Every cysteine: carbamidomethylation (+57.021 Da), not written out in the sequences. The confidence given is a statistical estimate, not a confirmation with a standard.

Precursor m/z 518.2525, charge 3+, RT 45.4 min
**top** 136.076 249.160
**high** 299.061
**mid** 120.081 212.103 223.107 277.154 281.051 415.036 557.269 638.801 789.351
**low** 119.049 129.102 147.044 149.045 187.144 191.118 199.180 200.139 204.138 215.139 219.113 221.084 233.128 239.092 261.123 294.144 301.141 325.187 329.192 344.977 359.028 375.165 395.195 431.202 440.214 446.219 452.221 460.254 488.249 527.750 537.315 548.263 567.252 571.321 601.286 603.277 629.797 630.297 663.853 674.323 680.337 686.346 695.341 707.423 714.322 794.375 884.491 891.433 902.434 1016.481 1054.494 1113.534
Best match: YLYPNIDKDHAFG - near certain
Mods: none | Monoisotopic mass: 1551.7358 Da | Mass error: -0.1 ppm | Matched intensity: 67% | Source protein: Signal transducer and activator of transcription 1-alpha/beta (STAT1, P42224) | Position in protein: 666-678 | Neutral mass: 1551.736 Da | Order not shown by the fragments: K8-D9, F12-G13
Fragment ions: 120.081 is imm F; 136.076 is imm Y; 191.118 is internal AF-CO; 212.103 is internal PN; 219.113 is internal AF; 223.107 is y2; 233.128 is internal YP-CO; 249.160 is a2; 261.123 is internal YP; 277.154 is b2; 294.144 is y3; 325.187 is internal PNI; 375.165 is internal YPN; 431.202 is y4; 440.214 is b3; 452.221 is internal KDHA; 488.249 is internal LYPN; 548.263 is y10-H2O^2; 557.269 is y10^2; 629.797 is y11-H2O^2; 630.297 is y11-H2O^2 isotope; 638.801 is y11^2; 674.323 is y6; 695.341 is y12^2; 789.351 is y7; 902.434 is y8; 1016.481 is y9; 1113.534 is y10

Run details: Organism of origin: Homo sapiens. Fragmented using HCD.